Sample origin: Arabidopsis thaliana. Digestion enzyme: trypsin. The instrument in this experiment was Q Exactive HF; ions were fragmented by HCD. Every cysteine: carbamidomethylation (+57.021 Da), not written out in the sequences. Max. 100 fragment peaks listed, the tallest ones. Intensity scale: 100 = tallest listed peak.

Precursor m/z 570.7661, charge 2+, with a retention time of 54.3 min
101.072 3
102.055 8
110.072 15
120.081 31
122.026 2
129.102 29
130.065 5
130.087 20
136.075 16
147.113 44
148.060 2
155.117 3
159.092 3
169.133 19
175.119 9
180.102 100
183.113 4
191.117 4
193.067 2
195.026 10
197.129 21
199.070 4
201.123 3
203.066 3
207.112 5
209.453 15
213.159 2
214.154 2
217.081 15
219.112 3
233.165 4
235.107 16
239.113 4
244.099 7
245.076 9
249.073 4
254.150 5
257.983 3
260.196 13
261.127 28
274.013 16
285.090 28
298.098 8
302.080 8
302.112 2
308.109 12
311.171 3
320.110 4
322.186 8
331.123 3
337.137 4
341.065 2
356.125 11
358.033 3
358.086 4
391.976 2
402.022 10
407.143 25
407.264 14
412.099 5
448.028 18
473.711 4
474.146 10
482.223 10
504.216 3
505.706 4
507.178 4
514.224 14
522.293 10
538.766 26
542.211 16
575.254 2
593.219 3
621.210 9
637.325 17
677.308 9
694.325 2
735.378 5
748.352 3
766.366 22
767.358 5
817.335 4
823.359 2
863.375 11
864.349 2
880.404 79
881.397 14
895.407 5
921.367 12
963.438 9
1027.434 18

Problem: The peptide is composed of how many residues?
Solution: 9 residues in total.

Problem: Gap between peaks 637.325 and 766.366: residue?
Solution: That is a gap of 129.041, so it matches glutamate (E) (residue mass 129.043).

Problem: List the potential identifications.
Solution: LM(ox)NEDDFIK
Match confidence: almost certain

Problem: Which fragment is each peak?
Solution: imm. E = 102.055, imm. F = 120.081, y1-H2O = 129.102, y1-NH3 = 130.087, y1 = 147.113, b2-CH4SO = 197.129, y2 = 260.196, b2 = 261.127, b3-CH4SO = 311.171, y3 = 407.264, internal NEDD = 474.146, y8-CH4SO 2+ = 482.223, b4 = 504.216, y8-NH3 2+ = 505.706, y8 2+ = 514.224, y4 = 522.293, p-CH4SO 2+ = 538.766, y5 = 637.325, y6-H2O = 748.352, y6 = 766.366, b7-CH4SO = 817.335, y7-NH3 = 863.375, y7 = 880.404, y8-CH4SO = 963.438, y8 = 1027.434

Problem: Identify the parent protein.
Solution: Ubiquinone biosynthesis monooxygenase COQ6, mitochondrial (COQ6, A0A5S9XFA2), residues 315 to 323.

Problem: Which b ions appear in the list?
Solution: b2 and b4.

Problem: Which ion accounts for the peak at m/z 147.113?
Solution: What appears at m/z 147.113 is y1, namely the last residue (K), charge 1+.

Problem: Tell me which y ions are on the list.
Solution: y1, y2, y3, y4, y5, y6, y7 and y8.